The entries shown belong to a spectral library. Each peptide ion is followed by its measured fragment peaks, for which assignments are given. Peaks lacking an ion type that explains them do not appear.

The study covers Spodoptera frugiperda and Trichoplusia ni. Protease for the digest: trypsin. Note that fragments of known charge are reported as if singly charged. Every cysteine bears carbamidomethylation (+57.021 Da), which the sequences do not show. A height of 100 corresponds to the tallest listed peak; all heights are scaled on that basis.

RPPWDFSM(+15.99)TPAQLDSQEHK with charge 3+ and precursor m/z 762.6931
  120.081 [11.8] = imm F
  129.102 [19.1] = y1-H2O
  147.113 [16.1] = y1
  284.172 [18.7] = y2
  434.714 [11.4] = b7-H2O 2+
  652.317 [46.4] = b5
  743.332 [39.5] = y6
  856.418 [47.8] = y7
  868.399 [21.3] = b7-H2O
  886.419 [32.6] = b7
  967.450 [21.3] = y8-NH3
  1033.447 [19.6] = b8
  1055.516 [23.3] = y9
  1134.526 [88.6] = b9
  1152.574 [100.0] = y10
Chance of being right: 99%

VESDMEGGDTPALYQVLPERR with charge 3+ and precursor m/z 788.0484
  136.076 [2.4] = imm Y
  175.119 [4.5] = y1
  201.124 [20.6] = a2
  229.118 [18.4] = b2
  314.099 [3.6] = int. ESD-H2O
  331.220 [4.7] = y2
  332.110 [5.0] = int. ESD
  540.288 [3.1] = y4-NH3
  653.378 [4.0] = y5-NH3
  807.935 [16.5] = y14 2+
  891.962 [10.1] = y16-H2O 2+
  966.486 [17.1] = y17 2+
  966.980 [22.8] = y17 2+ 13C
  1024.005 [12.5] = y18 2+
  1059.000 [2.8] = y19-NH3 2+
  1341.773 [19.4] = y11
  1442.816 [68.5] = y12
  1671.884 [100.0] = y15
  1800.932 [69.2] = y16
  2134.034 [87.7] = y19
  2263.064 [12.1] = y20
Chance of being right: 99%

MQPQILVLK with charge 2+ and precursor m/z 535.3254
  147.113 [3.3] = y1
  226.119 [7.0] = int. QP
  232.112 [1.3] = a2
  243.080 [9.2] = b2-NH3
  260.107 [17.2] = b2
  260.197 [1.9] = y2
  339.203 [9.2] = int. PQI
  359.265 [2.1] = y3
  452.287 [12.4] = int. PQIL
  472.350 [4.0] = y4
  551.356 [12.1] = int. PQILV
  585.434 [4.2] = y5
  664.441 [6.7] = int. PQILVL
  711.382 [1.2] = b6
  713.494 [3.5] = y6
  793.521 [2.0] = y7-NH3
  810.546 [100.0] = y7
  921.584 [3.7] = y8-NH3
Chance of being right: 99%